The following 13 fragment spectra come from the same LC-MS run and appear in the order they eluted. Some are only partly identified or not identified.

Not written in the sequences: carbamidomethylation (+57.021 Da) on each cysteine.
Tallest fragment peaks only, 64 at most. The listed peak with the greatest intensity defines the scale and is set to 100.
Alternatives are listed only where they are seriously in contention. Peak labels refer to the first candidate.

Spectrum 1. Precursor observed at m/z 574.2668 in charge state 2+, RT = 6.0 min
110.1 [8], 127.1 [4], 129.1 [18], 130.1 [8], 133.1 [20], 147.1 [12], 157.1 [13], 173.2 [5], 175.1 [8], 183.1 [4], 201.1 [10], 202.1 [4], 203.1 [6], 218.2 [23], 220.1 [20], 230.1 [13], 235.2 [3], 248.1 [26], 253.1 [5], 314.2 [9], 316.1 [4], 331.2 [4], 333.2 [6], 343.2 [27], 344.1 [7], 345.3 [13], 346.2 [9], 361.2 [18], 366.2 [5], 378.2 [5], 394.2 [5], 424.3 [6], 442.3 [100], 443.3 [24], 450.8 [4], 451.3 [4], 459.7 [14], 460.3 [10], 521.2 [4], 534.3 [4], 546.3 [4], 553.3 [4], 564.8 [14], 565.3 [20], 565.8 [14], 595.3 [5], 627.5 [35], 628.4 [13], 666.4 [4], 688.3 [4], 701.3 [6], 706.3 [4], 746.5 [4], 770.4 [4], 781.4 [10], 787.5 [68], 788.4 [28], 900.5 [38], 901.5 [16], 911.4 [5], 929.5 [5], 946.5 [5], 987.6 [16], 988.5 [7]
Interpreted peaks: 147.1 y1 +K | 345.3 y3 +PT | 442.3 y4 +P | 627.5 y6 +GQ | 314.2 y6²⁺ | 787.5 y7 +C | 394.2 y7²⁺ | 900.5 y8 +L | 450.8 y8²⁺ | 987.6 y9 +S | 248.1 b2 +CS | 361.2 b3 +L | 521.2 b4 +C | 706.3 b6 +GQ | 129.1 y1-H2O | 424.3 y4-H2O | 553.3 y5-NH3 | 770.4 y7-NH3 | 230.1 b2-H2O | 343.2 b3-H2O | 688.3 b6-H2O | 133.1 a1 | 220.1 a2 | 333.2 a3 | 565.3 parent-H2O²⁺ | 443.3 y4 13C | 628.4 y6 13C | 788.4 y7 13C | 901.5 y8 13C | 988.5 y9 13C
Proposed sequence: CSLCGQPPTK (high, 99%)
Modified residues: only the fixed ones; Formula: C46H78N14O16S2; Monoisotopic mass: 1146.5162 Da; Cleavages seen: 7 of 9; Species: Nitrosopumilus maritimus; Observed mass: 1146.519 Da

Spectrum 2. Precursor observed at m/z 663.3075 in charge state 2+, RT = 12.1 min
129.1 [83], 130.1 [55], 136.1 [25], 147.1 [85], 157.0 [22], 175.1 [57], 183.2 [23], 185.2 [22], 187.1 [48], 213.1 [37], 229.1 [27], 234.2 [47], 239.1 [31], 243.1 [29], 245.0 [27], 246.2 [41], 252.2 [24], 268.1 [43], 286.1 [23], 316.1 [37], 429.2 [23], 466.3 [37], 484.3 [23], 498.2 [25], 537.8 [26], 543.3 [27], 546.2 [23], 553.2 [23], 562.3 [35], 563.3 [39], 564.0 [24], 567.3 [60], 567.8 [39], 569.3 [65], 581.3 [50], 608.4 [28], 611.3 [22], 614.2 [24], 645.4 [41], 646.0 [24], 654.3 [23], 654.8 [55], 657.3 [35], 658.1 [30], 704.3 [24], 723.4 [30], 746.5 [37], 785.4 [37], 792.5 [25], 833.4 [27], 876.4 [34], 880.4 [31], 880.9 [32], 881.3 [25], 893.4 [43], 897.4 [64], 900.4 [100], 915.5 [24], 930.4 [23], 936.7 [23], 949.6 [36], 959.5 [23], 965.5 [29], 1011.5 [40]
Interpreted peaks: 147.1 y1 +K | 234.2 y2 +S | 484.3 y4 +HL | 746.5 y6 +YV | 893.4 y7 +M(+15.99) | 129.1 y1-H2O | 185.2 b2-H2O | 286.1 b3-H2O | 175.1 a2 | 562.3 y9²⁺ or b5-H2O | 654.3 parent-H2O²⁺ | 136.1 immonium Y
Proposed sequence: DSTEM(+15.99)YVHLSK (high, 99%)
Modified residues: oxidation on M5; Formula: C56H88N14O21S; Monoisotopic mass: 1324.5969 Da; Cleavages seen: 5 of 10; Species: Nitrosopumilus maritimus; Observed mass: 1324.600 Da

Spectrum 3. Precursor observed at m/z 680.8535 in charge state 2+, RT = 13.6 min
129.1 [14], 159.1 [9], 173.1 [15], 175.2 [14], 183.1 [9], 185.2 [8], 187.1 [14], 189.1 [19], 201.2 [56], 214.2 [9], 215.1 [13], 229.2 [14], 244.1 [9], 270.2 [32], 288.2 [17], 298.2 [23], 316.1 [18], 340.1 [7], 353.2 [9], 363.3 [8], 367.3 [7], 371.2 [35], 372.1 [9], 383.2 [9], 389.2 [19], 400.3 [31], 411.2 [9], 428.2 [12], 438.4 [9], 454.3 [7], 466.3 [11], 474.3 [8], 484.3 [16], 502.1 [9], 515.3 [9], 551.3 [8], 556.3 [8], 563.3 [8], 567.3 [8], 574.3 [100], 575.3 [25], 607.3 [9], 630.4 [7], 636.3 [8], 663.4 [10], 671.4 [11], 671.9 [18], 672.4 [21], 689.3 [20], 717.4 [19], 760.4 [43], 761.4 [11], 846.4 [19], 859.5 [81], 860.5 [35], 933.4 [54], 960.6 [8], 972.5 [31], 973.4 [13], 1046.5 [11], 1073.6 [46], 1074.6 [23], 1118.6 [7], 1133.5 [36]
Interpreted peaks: 363.3 y3 +TDK | 574.3 y5 +PN | 689.3 y6 +D | 760.4 y7 +A | 859.5 y8 +V | 972.5 y9 +I | 1073.6 y10 +T | 630.4 y12²⁺ +SV | 189.1 b2 +TS | 288.2 b3 +V | 389.2 b4 +T | 129.1 y1-H2O | 244.1 y2-H2O | 556.3 y5-H2O | 671.4 y6-H2O | 270.2 b3-H2O | 371.2 b4-H2O | 484.3 b5-H2O | 474.3 a5 | 671.9 parent-H2O²⁺ | 372.1 b4-H2O 13C | 575.3 y5 13C | 761.4 y7 13C | 860.5 y8 13C | 973.4 y9 13C | 1074.6 y10 13C
Proposed sequence: TSVTIVADPNTDK (high, 99%)
Modified residues: none; Formula: C57H97N15O23; Monoisotopic mass: 1359.6882 Da; Cleavages seen: 9 of 12; Species: Nitrosopumilus maritimus; Observed mass: 1359.692 Da

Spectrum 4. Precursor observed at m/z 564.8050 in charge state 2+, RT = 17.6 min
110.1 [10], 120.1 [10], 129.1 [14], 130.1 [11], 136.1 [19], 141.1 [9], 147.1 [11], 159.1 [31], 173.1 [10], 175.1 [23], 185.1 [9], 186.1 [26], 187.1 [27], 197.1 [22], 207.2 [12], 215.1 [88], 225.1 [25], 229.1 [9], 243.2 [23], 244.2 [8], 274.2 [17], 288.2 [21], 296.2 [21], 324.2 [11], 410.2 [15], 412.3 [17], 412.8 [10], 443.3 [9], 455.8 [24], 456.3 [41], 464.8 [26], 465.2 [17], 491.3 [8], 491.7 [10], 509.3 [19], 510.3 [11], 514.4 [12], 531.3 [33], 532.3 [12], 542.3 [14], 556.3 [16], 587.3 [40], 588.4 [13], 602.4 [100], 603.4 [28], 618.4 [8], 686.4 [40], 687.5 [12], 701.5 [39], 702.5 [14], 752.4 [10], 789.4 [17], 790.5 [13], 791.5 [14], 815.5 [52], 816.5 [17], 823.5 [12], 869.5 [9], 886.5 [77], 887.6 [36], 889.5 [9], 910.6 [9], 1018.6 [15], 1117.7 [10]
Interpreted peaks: 175.1 y1 +R | 288.2 y2 +L | 456.3 y4 +PA | 587.3 y5 +M | 686.4 y6 +V | 823.5 y7 +H | 910.6 y8 +S | 455.8 y8²⁺ | 491.3 y9²⁺ +A | 443.3 b4 | 542.3 b5 +V | 752.4 b7-H2O | 110.1 immonium H | 588.4 y5 13C | 687.5 y6 13C
Proposed sequence: FASHVMPALR (high, 99%)
Modified residues: none; Formula: C51H81N15O12S; Monoisotopic mass: 1127.5910 Da; Cleavages seen: 8 of 9; Species: Nitrosopumilus maritimus; Observed mass: 1127.595 Da

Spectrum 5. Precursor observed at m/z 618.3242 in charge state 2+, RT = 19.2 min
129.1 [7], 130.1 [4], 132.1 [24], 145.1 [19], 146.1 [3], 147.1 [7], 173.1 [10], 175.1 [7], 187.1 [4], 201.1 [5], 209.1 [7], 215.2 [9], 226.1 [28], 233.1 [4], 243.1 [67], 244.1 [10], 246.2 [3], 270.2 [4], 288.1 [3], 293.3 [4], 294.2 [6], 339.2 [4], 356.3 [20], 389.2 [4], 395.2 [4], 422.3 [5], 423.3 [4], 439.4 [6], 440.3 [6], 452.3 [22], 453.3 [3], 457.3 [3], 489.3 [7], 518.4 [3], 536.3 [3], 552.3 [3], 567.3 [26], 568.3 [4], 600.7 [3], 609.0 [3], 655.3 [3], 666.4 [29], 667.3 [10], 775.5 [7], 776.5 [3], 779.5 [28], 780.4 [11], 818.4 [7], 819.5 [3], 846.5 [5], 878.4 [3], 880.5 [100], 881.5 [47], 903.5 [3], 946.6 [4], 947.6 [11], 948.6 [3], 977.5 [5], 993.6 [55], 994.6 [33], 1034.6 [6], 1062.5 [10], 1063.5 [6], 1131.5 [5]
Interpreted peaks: 175.1 y1 +R | 452.3 y3 +YN | 567.3 y4 +D | 666.4 y5 +V | 779.5 y6 +L | 880.5 y7 +T | 993.6 y8 +I | 243.1 b2 +NQ | 356.3 b3 +I | 457.3 b4 +T | 947.6 b8 | 226.1 b2-NH3 | 339.2 b3-NH3 | 439.4 b4-H2O | 440.3 b4-NH3 | 215.2 a2 | 453.3 y3 13C | 568.3 y4 13C | 667.3 y5 13C | 780.4 y6 13C | 881.5 y7 13C | 948.6 b8 13C | 994.6 y8 13C
Proposed sequence: NQITLVDYNR (high, 99%)
Modified residues: none; Formula: C53H86N16O18; Monoisotopic mass: 1234.6306 Da; Cleavages seen: 8 of 9; Species: Nitrosopumilus maritimus; Observed mass: 1234.634 Da

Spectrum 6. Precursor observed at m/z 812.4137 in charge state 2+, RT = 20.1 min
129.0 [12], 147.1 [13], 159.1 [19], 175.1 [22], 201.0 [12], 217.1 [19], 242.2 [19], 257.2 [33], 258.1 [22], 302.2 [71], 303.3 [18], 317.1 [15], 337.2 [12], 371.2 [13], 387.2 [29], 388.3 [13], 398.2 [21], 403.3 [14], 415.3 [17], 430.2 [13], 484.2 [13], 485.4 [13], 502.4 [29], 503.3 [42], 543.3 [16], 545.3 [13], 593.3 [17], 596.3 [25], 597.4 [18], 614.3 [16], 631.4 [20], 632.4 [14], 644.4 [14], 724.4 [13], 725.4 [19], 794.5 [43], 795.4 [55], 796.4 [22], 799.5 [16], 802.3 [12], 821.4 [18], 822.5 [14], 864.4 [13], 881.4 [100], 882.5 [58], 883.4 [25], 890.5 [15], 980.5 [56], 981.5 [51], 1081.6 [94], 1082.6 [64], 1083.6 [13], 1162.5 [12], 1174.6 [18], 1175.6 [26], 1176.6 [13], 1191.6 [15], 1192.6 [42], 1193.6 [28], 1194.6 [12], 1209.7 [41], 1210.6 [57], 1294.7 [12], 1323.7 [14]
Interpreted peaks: 147.1 y1 +K | 503.3 y4 +NNQ | 631.4 y5 +Q | 794.5 y6 +Y | 881.4 y7 +S | 980.5 y8 +V | 1081.6 y9 +T | 1209.7 y10 +Q | 302.2 b3 +LGM | 415.3 b4 +I | 543.3 b5 +Q | 644.4 b6 +T | 257.2 y2-H2O | 371.2 y3-H2O | 614.3 y5-NH3 | 864.4 y7-NH3 | 1191.6 y10-H2O | 1192.6 y10-NH3 | 725.4 b7-H2O | 387.2 a4 | 882.5 y7 13C | 1082.6 y9 13C | 1193.6 y10-NH3 13C
Proposed sequence: LGMIQTVSYQNNQK (high, 99%)
Modified residues: none; Formula: C69H114N20O23S; Monoisotopic mass: 1622.8086 Da; Cleavages seen: 9 of 13; Species: Nitrosopumilus maritimus; Observed mass: 1622.813 Da

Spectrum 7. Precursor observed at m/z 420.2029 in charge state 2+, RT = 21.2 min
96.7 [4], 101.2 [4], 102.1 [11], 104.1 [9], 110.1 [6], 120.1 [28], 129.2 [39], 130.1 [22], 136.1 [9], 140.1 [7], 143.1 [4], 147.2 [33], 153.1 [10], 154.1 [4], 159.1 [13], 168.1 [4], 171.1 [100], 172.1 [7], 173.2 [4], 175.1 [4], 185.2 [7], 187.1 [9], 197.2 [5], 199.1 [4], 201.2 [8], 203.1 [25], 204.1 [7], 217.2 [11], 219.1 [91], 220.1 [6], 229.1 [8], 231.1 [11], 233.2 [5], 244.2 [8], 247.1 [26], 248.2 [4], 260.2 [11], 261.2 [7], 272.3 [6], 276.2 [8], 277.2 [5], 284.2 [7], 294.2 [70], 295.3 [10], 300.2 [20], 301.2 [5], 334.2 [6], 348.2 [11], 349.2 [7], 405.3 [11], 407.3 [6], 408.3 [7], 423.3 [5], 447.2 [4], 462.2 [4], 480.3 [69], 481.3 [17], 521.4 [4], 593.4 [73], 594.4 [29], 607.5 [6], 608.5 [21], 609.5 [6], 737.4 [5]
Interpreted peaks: 147.2 y1 +K | 294.2 y2 +F | 423.3 y3 +E | 480.3 y4 +G | 593.4 y5 +I | 247.1 b2 +DM | 129.2 y1-H2O | 276.2 y2-H2O | 405.3 y3-H2O | 462.2 y4-H2O | 229.1 b2-H2O | 219.1 a2 | 104.1 immonium M | 120.1 immonium F | 481.3 y4 13C | 594.4 y5 13C
Proposed sequence: DMIGEFK (high, 99%)
Modified residues: none; Formula: C37H58N8O12S; Monoisotopic mass: 838.3895 Da; Cleavages seen: 5 of 6; Species: Nitrosopumilus maritimus; Observed mass: 838.391 Da

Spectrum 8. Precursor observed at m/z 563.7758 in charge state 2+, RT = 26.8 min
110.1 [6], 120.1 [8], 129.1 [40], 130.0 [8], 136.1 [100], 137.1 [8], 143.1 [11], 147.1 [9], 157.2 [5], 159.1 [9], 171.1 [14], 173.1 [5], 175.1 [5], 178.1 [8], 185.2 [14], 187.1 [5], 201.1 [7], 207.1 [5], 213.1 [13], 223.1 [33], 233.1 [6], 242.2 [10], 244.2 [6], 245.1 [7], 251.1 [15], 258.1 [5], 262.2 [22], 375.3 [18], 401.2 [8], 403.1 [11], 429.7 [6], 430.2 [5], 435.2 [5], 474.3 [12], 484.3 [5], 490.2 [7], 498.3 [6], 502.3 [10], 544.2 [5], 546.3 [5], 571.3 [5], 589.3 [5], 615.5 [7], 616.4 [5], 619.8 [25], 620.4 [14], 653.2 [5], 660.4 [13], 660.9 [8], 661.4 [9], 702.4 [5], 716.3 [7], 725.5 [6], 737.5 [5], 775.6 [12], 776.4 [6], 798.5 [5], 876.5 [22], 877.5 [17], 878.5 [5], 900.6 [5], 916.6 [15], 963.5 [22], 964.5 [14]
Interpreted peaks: 262.2 y2 +KD | 375.3 y3 +L | 474.3 y4 +V | 660.4 y5 +W | 775.6 y6 +D | 876.5 y7 +T | 963.5 y8 +S | 251.1 b2 +YS | 653.2 b5 +TDW | 244.2 y2-H2O | 245.1 y2-NH3 | 233.1 b2-H2O | 223.1 a2 | 159.1 immonium W | 776.4 y6 13C | 964.5 y8 13C
Proposed sequence: YSTDWVLKD (high, 99%)
Modified residues: none; Formula: C52H75N11O17; Monoisotopic mass: 1125.5342 Da; Cleavages seen: 7 of 8; Species: Nitrosopumilus maritimus; Observed mass: 1125.537 Da

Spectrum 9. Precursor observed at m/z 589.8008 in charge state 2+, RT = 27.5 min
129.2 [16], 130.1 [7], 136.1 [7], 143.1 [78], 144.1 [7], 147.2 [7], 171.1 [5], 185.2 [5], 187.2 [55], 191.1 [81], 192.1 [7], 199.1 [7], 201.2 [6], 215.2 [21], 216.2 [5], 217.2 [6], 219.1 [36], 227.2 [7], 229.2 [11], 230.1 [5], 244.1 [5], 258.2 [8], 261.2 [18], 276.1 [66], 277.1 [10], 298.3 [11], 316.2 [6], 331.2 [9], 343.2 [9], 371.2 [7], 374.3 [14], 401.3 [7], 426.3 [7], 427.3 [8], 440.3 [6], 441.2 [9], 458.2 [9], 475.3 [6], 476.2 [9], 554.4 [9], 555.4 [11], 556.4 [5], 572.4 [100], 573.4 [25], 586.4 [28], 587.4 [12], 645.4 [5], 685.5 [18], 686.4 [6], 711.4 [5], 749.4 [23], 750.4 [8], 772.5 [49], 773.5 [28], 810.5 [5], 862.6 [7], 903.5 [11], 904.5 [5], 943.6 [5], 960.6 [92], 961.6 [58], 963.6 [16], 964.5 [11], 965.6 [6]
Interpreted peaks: 147.2 y1 +K | 261.2 y2 +N | 374.3 y3 +L | 475.3 y4 +T | 572.4 y5 +P | 685.5 y6 +L | 343.2 y6²⁺ | 772.5 y7 +S | 903.5 y8 +M | 960.6 y9 +G | 219.1 b2 +SM | 276.1 b3 +G | 129.2 y1-H2O | 244.1 y2-NH3 | 458.2 y4-NH3 | 554.4 y5-H2O | 555.4 y5-NH3 | 943.6 y9-NH3 | 201.2 b2-H2O | 258.2 b3-H2O | 476.2 b5-H2O | 191.1 a2 | 556.4 y5-NH3 13C | 573.4 y5 13C | 773.5 y7 13C | 904.5 y8 13C | 961.6 y9 13C
Proposed sequence: SMGMSLPTLNK (high, 99%)
Modified residues: none; Formula: C49H87N13O16S2; Monoisotopic mass: 1177.5835 Da; Cleavages seen: 9 of 10; Species: Nitrosopumilus maritimus; Observed mass: 1177.587 Da

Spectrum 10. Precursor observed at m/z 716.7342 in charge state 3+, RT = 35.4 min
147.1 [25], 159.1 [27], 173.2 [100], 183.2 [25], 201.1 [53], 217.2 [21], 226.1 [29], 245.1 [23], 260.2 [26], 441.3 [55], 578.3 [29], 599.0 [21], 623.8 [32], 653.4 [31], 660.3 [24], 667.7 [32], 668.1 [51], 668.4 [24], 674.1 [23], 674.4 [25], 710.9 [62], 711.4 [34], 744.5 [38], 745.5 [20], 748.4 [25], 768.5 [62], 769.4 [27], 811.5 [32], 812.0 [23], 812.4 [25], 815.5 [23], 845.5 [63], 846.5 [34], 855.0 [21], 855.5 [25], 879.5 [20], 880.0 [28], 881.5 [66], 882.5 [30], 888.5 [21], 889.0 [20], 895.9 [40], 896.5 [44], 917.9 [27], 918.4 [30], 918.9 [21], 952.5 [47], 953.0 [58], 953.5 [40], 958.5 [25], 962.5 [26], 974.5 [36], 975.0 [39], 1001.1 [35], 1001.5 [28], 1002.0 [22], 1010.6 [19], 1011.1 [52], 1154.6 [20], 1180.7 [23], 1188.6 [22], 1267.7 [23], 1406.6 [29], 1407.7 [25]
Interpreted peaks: 147.1 y1 +K | 260.2 y2 +I | 744.5 y7 | 881.5 y8 +H | 441.3 y8²⁺ | 811.5 y15²⁺ | 855.0 y16²⁺ +S | 962.5 y18²⁺ +TI | 1010.6 y19²⁺ +P | 674.4 y19³⁺ | 226.1 b2 +KP | 1267.7 b12 | 888.5 b17²⁺ | 879.5 b17-H2O²⁺ | 1001.5 b19²⁺ or y19-H2O²⁺ | 710.9 parent-H2O³⁺ | 159.1 immonium W | 745.5 y7 13C | 882.5 y8 13C
Proposed sequence: KPTISPLSEAGWHGVNTIIK (high, 99%)
Modified residues: none; Formula: C98H158N26O28; Monoisotopic mass: 2147.1739 Da; Cleavages seen: 9 of 19; Species: Nitrosopumilus maritimus; Observed mass: 2147.181 Da

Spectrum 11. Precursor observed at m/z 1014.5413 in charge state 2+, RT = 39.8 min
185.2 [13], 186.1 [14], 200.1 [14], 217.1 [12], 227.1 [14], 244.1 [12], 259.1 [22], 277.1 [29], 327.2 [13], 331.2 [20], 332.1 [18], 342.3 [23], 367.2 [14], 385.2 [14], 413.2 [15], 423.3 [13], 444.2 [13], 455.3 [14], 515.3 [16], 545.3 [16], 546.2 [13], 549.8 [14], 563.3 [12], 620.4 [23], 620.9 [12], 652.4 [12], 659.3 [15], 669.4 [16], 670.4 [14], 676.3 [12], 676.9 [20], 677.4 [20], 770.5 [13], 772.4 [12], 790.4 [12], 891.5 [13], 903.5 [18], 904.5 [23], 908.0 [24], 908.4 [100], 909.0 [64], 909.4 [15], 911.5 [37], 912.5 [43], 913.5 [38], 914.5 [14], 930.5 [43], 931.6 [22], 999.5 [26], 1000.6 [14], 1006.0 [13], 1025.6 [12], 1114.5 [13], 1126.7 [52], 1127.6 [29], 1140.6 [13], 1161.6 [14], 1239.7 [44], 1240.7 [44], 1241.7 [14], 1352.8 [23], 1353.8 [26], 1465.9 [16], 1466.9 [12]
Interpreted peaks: 563.3 y5 | 676.3 y6 +L | 327.2 b3 +KVV | 669.4 b6 +ENV | 770.5 b7 +T | 930.5 b8 +C | 1126.7 b10 +PV | 1239.7 b11 +I | 1352.8 b12 +L | 1465.9 b13 +L | 217.1 y2-NH3 | 331.2 y3-H2O | 545.3 y5-H2O | 659.3 y6-NH3 | 772.4 y7-NH3 | 652.4 b6-NH3 | 912.5 b8-H2O | 200.1 a2 | 931.6 b8 13C | 1127.6 b10 13C | 1466.9 b13 13C
Proposed sequence: KVVENVTCPVILLDVDNT (fairly high, 90%)
Modified residues: only the fixed ones; Formula: C88H150N22O30S; Monoisotopic mass: 2027.0609 Da; Cleavages seen: 8 of 17; Species: Nitrosopumilus maritimus; Observed mass: 2027.068 Da

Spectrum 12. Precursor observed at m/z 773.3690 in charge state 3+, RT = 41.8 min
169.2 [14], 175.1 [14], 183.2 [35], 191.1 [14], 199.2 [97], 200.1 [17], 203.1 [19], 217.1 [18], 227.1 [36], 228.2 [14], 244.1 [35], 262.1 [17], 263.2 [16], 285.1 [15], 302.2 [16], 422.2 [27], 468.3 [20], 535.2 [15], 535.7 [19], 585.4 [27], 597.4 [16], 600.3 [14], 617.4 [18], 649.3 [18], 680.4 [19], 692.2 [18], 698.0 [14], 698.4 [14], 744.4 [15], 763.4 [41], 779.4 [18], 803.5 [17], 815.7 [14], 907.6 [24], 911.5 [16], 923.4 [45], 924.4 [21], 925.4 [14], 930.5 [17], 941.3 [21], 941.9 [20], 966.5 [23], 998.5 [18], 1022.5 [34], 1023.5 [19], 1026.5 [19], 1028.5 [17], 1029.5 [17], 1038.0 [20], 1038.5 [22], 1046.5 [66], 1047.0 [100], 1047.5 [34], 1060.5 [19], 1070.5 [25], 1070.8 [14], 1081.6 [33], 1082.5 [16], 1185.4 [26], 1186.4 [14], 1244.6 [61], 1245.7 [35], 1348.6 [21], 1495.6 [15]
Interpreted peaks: 262.1 y2 +DK | 422.2 y3 +C | 535.2 y4 +L | 649.3 y5 +N | 763.4 y6 +N | 923.4 y7 +C | 1070.5 y8 +F | 535.7 y8²⁺ | 1185.4 y9 +D | 1348.6 y10 +Y | 1495.6 y11 +F | 941.3 y14²⁺ +KEE | 1046.5 y16²⁺ +PL | 227.1 b2 +II | 244.1 y2-H2O | 199.2 a2 | 698.4 b11²⁺ or y16³⁺ | 924.4 y7 13C | 1186.4 y9 13C
Proposed sequence: IIPLKEEFYDFCNNLCDK (high, 99%)
Modified residues: only the fixed ones; Formula: C104H156N24O32S2; Monoisotopic mass: 2317.0759 Da; Cleavages seen: 12 of 17; Species: Nitrosopumilus maritimus; Observed mass: 2317.085 Da

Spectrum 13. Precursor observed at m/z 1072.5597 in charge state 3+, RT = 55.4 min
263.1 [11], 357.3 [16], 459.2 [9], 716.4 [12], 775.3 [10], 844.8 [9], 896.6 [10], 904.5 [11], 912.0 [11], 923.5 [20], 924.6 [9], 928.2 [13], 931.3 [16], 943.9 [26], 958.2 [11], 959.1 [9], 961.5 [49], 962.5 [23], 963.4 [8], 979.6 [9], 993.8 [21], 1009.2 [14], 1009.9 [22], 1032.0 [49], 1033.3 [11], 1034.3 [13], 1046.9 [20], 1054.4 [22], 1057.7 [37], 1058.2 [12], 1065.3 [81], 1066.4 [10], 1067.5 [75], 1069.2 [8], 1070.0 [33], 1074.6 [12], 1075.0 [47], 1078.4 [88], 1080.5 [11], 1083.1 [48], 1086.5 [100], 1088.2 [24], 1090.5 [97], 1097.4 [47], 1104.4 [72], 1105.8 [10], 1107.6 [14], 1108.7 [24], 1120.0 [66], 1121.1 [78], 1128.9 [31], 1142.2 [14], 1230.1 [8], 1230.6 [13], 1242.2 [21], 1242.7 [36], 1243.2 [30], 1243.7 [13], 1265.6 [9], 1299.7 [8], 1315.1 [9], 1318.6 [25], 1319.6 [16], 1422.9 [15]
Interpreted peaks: 961.5 b19²⁺ | 1075.0 b21²⁺ +LL | 716.4 b7-H2O | 904.5 a9
Proposed sequence: SSVVFTLPTGFGGNNENISLLEHVTGLEVGK (low, 60%) / another sequence or form (low, 40%)
Observed mass: 3214.657 Da

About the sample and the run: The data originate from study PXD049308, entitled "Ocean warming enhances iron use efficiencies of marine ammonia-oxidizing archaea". The specimen is from Nitrosopumilus maritimus SCM1. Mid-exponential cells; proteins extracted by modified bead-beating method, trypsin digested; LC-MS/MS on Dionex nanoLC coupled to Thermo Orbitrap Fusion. Sample details: strain: SCM1; material: whole cells; medium: trace metal clean medium with 1 mM ammonia. Digestion was done with trypsin. The measurements were made on Orbitrap Fusion. Fragment m/z values are accurate only to about 0.5.